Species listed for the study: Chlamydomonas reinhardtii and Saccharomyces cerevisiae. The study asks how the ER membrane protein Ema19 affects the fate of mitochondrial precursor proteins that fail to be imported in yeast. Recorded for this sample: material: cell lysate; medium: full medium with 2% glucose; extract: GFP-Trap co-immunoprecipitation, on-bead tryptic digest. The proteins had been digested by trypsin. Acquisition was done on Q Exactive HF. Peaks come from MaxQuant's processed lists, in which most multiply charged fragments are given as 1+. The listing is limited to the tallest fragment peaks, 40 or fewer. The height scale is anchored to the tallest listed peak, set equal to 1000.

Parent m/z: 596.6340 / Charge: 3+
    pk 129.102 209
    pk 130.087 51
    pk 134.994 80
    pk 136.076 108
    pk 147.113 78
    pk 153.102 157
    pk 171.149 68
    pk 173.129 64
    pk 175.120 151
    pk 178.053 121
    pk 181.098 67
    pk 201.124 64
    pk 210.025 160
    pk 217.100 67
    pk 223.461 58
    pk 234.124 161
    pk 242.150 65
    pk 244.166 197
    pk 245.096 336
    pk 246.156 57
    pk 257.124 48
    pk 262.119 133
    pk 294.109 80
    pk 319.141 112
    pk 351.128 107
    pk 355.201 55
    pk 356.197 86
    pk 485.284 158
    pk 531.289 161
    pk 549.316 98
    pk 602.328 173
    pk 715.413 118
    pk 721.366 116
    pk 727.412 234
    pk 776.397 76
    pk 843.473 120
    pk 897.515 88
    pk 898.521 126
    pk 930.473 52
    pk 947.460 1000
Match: QNGSDDSLKQLAGVEAR (highly likely, 90%)
Modifications: none; Theoretical neutral mass: 1786.8810 Da; Matched intensity: 14%; Cleavages seen: 6 of 16; Neutral mass: 1786.880 Da; Peptide ends: one end was not made by the enzyme
Ion assignments:
- y6, 602.328
- y5, 531.289
- y1, 175.120
- y8, 843.473
- y7, 715.413
- y2, 246.156